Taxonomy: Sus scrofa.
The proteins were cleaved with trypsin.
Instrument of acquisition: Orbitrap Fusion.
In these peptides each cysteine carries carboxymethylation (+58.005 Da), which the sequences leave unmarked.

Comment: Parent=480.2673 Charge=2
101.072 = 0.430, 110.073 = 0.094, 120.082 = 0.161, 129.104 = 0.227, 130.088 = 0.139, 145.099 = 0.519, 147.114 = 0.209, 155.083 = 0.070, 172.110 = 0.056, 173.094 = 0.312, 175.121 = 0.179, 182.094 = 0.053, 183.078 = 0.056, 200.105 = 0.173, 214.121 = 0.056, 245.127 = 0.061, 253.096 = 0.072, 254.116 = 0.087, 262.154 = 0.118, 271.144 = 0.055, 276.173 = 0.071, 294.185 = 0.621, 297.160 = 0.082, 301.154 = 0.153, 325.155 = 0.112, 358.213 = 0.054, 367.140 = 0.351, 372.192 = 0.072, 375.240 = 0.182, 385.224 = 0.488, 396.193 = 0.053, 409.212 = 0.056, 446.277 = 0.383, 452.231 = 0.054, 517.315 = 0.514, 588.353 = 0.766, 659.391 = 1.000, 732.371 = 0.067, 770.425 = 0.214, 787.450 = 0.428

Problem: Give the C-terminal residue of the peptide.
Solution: It is arginine (R).

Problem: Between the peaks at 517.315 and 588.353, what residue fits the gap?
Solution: The residue matching the gap of 71.038 is alanine (A), residue mass 71.037.

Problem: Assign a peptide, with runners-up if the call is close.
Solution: TAQAAAALSR [high]

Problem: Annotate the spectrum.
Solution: [(101.07, "imm(Q)"), (145.10, "a2"), (155.08, "b2-H2O"), (172.11, "internal AQ-CO"), (173.09, "b2"), (175.12, "y1"), (200.11, "internal AQ"), (214.12, "internal AAA"), (245.13, "y2-NH3"), (262.15, "y2"), (271.14, "internal AQA"), (301.15, "b3"), (358.21, "y3-NH3"), (372.19, "b4"), (375.24, "y3"), (385.22, "y8-H2O²⁺"), (446.28, "y4"), (517.32, "y5"), (588.35, "y6"), (659.39, "y7"), (770.43, "y8-NH3"), (787.45, "y8")]

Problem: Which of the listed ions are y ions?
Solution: y1, y2, y3, y4, y5, y6, y7 and y8.

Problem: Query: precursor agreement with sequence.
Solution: A theoretical m/z of 480.2671 puts the error at +0.5 ppm.

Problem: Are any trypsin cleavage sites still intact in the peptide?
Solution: No.

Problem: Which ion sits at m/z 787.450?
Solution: Ion y8 is the peak at m/z 787.450: the last 8 residues (QAAAALSR), charge 1+.